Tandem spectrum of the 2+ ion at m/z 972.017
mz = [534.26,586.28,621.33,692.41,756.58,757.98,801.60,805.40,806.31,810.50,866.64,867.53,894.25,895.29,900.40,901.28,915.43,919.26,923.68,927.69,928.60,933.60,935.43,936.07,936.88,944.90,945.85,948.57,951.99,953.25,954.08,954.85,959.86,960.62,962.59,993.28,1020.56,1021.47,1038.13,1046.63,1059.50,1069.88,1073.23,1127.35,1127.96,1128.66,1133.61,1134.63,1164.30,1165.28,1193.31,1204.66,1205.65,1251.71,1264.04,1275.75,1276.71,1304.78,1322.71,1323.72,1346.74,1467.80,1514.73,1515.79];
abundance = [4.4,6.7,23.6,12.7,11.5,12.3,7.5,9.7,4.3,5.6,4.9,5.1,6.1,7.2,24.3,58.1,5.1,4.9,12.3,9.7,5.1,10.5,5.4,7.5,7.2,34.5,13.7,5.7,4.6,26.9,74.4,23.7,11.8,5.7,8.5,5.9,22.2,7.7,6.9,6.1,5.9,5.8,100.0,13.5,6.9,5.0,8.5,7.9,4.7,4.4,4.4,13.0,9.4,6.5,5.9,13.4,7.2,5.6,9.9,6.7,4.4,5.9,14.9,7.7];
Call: EVLSPAAAALSQLASC[Carbamidomethyl]NLK
Chance of being right: 0.99
Mods: carbamidomethylation on C16; Molecular formula: C83H143N23O28S; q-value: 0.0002; Protein: ELYS-like domain-containing protein (CHLRE_16g683437v5, A0A2K3CU26); Species: Chlamydomonas reinhardtii; Observed mass: 1942.019 Da; Order not fixed by the main ion series: E1-L3, P5-A6, C16-K19
Fragment annotation: 534.26 y4, 621.33 y5, 692.41 y6, 757.98 y15^2+, 801.60 y16^2+, 805.40 y7, 806.31 y7 M+1, 810.50 b9, 915.43 y8-H2O, 923.68 b10, 933.60 y8, 1020.56 y9, 1021.47 y9 M+1, 1133.61 y10, 1204.66 y11, 1205.65 y11 M+1, 1251.71 b13, 1275.75 y12, 1276.71 y12 M+1, 1304.78 b14-H2O, 1322.71 b14, 1323.72 b14 M+1, 1346.74 y13, 1514.73 y15, 1515.79 y15 M+1

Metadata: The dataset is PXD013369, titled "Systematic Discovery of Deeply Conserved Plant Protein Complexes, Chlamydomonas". The sample was prepared from Chlamydomonas reinhardtii. Sample details: run type: fraction series; strain: UTEX 2337 (cell wall-less); material: whole cells; extract: nuclear extract (CelLytic PN kit); method: size exclusion fractionation (BioSep-SEC-s4000), Orbitrap Fusion; fraction: 14. Digestion of the proteins employed trypsin. Fragment masses are of low resolution, good to about 0.5 m/z.